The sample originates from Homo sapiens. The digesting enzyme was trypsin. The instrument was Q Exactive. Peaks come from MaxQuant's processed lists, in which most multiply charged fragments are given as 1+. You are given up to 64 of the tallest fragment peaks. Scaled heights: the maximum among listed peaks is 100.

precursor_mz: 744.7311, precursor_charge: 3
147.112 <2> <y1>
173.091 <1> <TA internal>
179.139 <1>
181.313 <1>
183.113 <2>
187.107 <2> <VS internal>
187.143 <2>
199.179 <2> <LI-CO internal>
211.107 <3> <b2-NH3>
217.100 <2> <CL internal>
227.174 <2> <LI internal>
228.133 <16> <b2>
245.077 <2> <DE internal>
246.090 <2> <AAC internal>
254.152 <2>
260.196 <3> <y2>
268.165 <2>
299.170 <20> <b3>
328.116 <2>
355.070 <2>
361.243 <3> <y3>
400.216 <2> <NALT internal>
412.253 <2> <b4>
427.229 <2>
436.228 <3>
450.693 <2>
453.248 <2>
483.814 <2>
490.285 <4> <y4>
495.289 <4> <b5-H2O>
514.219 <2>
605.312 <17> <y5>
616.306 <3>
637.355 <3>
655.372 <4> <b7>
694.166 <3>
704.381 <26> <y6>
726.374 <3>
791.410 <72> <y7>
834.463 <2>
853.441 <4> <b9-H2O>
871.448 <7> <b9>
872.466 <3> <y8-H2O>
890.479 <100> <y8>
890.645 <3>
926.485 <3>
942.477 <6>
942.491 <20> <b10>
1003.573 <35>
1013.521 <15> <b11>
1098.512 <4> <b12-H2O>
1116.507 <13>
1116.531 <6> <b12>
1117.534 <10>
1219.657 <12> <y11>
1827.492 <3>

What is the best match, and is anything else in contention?
1. INALTAASEAACLIVSVDETIK - 0.99

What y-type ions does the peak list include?
y1, y2, y3, y4, y5, y6, y7, y8 and y11.

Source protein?
T-complex protein 1 subunit eta (CCT7, Q99832), residues 500 to 521.

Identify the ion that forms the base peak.
m/z 890.479: y8, the last 8 residues (VSVDETIK), charge 1+.

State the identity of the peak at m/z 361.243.
That's y3 at m/z 361.243, in other words the last 3 residues (TIK), charge 1+.